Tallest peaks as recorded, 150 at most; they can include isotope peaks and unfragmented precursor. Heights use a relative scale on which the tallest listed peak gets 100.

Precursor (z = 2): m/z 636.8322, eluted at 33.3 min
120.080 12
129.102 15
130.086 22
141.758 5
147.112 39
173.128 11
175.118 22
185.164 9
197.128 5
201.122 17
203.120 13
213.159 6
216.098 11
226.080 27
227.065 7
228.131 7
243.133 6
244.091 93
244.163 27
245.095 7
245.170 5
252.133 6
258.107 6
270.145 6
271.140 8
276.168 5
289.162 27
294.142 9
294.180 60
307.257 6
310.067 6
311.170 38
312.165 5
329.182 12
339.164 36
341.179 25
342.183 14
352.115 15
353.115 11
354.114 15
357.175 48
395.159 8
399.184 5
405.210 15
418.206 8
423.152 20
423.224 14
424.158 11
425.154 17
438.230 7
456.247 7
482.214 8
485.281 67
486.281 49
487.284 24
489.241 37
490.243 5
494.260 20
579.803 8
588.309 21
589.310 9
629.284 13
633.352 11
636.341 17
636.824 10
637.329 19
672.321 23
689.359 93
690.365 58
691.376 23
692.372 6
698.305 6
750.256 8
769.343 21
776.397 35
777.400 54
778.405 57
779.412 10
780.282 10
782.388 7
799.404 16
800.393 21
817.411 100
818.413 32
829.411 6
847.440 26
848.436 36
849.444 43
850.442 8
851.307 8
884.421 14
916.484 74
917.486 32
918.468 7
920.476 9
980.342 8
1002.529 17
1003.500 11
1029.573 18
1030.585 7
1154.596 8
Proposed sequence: ENIVQTVAENR, 0.99
PTMs: none | Theoretical neutral mass: 1271.6470 Da | Precursor mass error: +2.3 ppm | Share of listed intensity explained: 44% | Protein match: ATP-dependent RNA helicase A (rha-1, Q22307)
Fragment assignments:
- 175.118: y1+
- 289.162: y2+
- 418.206: y3+
- 489.241: y4+
- 588.309: y5+
- 689.359: y6+
- 817.411: y7+
- 916.484: y8+
- 1029.573: y9+
- 244.091: b2+
- 357.175: b3+
- 456.247: b4+
- 672.321: y6-NH3+
- 799.404: y7-H2O+
- 800.393: y7-NH3+
- 226.080: b2-H2O+
- 227.065: b2-NH3+
- 339.164: b3-H2O+
- 438.230: b4-H2O+
- 216.098: a2+
- 329.182: a3+
- 173.128: int. TV-CO
- 185.164: int. IV-CO
- 201.122: int. TV
- 213.159: int. IV
- 245.095: b2+ isotope
- 490.243: y4+ isotope
- 589.310: y5+ isotope
- 690.365: y6+ isotope
- 818.413: y7+ isotope
- 917.486: y8+ isotope
- 1030.585: y9+ isotope

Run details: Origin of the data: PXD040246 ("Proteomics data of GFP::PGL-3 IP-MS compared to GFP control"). Source organism: Caenorhabditis elegans. The sample: material: embryos; treatment: heat stress (26 °C); extract: GFP-Trap immunoprecipitation. The enzyme used for digestion was trypsin. Recorded with HCD fragmentation (instrument: Orbitrap Exploris 480).